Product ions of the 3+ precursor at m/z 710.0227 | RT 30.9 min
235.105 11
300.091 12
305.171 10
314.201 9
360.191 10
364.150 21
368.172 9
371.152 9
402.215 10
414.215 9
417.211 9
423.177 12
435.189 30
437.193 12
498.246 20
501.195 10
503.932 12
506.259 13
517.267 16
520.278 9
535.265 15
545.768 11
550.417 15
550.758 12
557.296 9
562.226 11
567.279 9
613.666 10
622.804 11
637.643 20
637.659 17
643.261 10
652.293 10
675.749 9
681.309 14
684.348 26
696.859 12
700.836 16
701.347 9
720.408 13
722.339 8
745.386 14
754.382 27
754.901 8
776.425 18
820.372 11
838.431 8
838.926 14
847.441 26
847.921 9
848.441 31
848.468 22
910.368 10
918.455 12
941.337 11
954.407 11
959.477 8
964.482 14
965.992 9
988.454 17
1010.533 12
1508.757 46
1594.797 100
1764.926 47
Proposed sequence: AEYAVSPDTAIYATATGNK[Carbamidomethyl]K
Estimated confidence: unlikely, 35%
Precursor neutral mass: 2127.046 Da
Annotated peaks:
776.425,y7
1010.533,y9
754.382,y14^2+
1594.797,y15
847.441,y16^2+
1764.926,y17
964.482,y18^2+
364.150,b3
435.189,b4
696.859,y13-H2O^2+
745.386,y14-H2O^2+
838.431,y16-H2O^2+
838.926,y16-NH3^2+

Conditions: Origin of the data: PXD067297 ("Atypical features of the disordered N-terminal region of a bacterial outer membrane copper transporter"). The analysed material came from Caulobacter vibrioides NA1000. Recorded for this sample: strain: NA1000; medium: PYE. The digestion used trypsin. For these measurements the instrument was timsTOF Pro.